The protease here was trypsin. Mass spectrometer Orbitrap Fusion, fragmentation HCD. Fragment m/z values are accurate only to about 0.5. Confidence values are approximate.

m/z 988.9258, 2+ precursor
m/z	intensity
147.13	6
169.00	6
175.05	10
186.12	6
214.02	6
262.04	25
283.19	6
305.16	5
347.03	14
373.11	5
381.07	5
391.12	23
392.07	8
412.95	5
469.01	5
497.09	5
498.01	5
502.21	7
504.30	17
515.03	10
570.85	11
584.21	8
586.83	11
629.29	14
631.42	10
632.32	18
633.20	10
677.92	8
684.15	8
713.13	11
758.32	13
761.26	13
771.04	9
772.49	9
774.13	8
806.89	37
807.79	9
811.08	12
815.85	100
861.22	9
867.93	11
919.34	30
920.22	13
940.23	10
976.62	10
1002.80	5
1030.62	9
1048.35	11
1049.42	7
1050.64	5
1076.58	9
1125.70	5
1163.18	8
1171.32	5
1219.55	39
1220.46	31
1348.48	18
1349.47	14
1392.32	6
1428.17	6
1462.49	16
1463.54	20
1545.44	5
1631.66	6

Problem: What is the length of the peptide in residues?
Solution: 19 amino acid residues.

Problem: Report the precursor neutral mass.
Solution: It comes to 1975.837 Da, via (m/z − 1.00728) × 2.

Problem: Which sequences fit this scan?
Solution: SSGDPANEGNESAEQIESR
Est. probability: 99%

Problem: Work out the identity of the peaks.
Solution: 147.13 is a2 | 175.05 is y1 or b2 | 214.02 is b3-18 | 262.04 is y2 | 347.03 is b4 | 373.11 is y3-18 | 391.12 is y3 | 392.07 is y3 M+1 | 497.09 is b6-18 | 504.30 is y4 | 515.03 is b6 | 629.29 is b7 | 632.32 is y5 | 633.20 is y5 M+1 | 758.32 is b8 | 761.26 is y6 | 806.89 is y15-18^2 | 815.85 is y15^2 | 919.34 is y8 | 920.22 is y8 M+1 | 1048.35 is y9 | 1049.42 is y9 M+1 | 1219.55 is y11 | 1220.46 is y11 M+1 | 1348.48 is y12 | 1349.47 is y12 M+1 | 1462.49 is y13

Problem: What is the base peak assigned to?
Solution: The identity of the m/z 815.85 peak is y15^2: the last 15 residues (PANEGNESAEQIESR), charge 2+.

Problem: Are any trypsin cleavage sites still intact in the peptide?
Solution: None.

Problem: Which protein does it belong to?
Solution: Perilipin (plin2.L, Q6IP21), residues 275 to 293 (not unique: other genes encoding it, 1).

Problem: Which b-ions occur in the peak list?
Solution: b4, b6, b7 and b8.